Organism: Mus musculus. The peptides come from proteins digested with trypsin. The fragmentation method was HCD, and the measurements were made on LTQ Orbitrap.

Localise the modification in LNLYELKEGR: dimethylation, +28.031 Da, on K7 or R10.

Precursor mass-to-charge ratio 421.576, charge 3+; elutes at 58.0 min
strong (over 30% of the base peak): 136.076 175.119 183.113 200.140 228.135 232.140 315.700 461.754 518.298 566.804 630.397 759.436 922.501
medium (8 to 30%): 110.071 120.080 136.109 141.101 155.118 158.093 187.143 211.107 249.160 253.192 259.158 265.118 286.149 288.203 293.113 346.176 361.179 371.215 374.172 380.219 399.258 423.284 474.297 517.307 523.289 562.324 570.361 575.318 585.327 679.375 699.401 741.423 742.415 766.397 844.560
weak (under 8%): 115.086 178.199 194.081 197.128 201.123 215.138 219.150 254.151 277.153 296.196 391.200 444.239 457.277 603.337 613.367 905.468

It sits on K7: LNLYELK[Dimethyl]EGR. Ion(s) y1 at 175.119, y2 at 232.140 and y3 at 361.179: match for K7, no match for R10.

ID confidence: high, 90%
Peak labels:
136.08 imm(Y)
158.09 y1-17
175.12 y1
200.14 a2
211.11 b2-17
228.14 b2
232.14 y2
249.16 internal LY-28
259.16 y4^2
265.12 internal YE-28
277.15 internal LY
293.11 internal YE
315.70 y5^2
361.18 y3
371.22 y6-18^2
380.22 y6^2
391.20 internal NLY
399.26 internal ELK[Dimethyl]
461.75 y7^2
517.31 y4
518.30 y8^2
562.32 internal YELK[Dimethyl]
566.80 y9-17^2
575.32 y9^2
613.37 y5-17
630.40 y5
741.42 y6-18
742.42 y6-17
759.44 y6
905.47 y7-17
922.50 y7